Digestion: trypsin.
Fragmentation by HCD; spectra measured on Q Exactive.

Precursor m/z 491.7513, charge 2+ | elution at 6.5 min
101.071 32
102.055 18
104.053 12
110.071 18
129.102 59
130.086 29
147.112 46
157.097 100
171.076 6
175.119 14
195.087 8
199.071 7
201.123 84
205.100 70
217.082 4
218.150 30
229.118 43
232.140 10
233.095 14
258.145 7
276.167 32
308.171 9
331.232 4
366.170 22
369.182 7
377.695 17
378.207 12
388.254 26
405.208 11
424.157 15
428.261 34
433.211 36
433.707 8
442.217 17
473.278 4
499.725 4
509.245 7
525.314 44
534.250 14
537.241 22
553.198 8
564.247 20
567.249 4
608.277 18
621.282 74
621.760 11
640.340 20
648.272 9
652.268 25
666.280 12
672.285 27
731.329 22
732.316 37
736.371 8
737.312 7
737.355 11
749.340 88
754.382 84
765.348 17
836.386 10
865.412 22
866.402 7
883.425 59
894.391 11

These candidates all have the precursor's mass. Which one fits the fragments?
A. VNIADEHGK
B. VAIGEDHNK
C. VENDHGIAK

Answer: C (VENDHGIAK). How many b and y ions match? 4 for A, 4 for B and 14 for C.

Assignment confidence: near certain, 99%
Peaks accounted for: y1 147.112, y2 218.150, y3 331.232, y4 388.254, y5 525.314, y6 640.340, y7 754.382, y7++ 377.695, y8 883.425, y8++ 442.217, b2 229.118, b6 652.268, b7 765.348, b8 836.386, y1-H2O 129.102, y1-NH3 130.086, y7-H2O 736.371, y7-NH3 737.355, y7-NH3++ 369.182, y8-H2O 865.412, y8-NH3 866.402, y8-H2O++ 433.211, y8-NH3++ 433.707, a2 201.123, int(HG) 195.087, int(HGI) 308.171, int(NDHG) 424.157, immonium E 102.055, immonium H 110.071
Likely co-fragmented peptide: TMQSEETR [z=2] - y1 175.119, b2 233.095, y2 276.167, y3 405.208, y4 534.250, y5 621.282, y6 749.340